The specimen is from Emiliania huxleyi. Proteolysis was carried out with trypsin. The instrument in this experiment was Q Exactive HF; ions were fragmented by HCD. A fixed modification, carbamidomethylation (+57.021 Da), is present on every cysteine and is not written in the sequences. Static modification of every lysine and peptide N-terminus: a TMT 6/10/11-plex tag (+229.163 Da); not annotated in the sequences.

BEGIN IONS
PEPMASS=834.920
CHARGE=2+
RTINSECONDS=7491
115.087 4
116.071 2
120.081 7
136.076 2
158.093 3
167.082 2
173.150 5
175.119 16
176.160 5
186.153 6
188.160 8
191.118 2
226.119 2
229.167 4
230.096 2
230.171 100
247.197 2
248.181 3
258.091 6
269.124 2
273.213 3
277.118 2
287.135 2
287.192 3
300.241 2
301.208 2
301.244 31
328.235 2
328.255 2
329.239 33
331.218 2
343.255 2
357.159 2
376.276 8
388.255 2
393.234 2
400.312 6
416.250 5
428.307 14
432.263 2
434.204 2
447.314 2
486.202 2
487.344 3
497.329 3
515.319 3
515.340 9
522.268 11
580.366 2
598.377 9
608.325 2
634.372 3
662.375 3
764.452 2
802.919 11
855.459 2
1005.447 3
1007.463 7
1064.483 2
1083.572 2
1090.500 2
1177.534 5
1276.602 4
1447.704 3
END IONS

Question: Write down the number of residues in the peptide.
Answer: It contains 12 residues.

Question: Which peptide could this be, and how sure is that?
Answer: VVSM[+15.9949]PCVEAFER
How sure: 99%

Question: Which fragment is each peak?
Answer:
m/z 120.081: imm F
m/z 158.093: y_1-NH3
m/z 175.119: y_1
m/z 230.171: intact tag
m/z 287.135: y_2-NH3
m/z 301.244: a_1
m/z 329.239: b_1
m/z 357.159: internal PCV
m/z 400.312: a_2
m/z 428.307: b_2
m/z 434.204: y_3-NH3
m/z 486.202: internal PCVE
m/z 487.344: a_3
m/z 497.329: b_3-H2O
m/z 515.340: b_3
m/z 522.268: y_4
m/z 598.377: b_4-CH4SO
m/z 662.375: b_4
m/z 802.919: p-CH4SO++
m/z 855.459: b_6-CH4SO
m/z 1007.463: y_8
m/z 1083.572: b_8-CH4SO
m/z 1090.500: y_9-CH4SO
m/z 1177.534: y_10-CH4SO
m/z 1276.602: y_11-CH4SO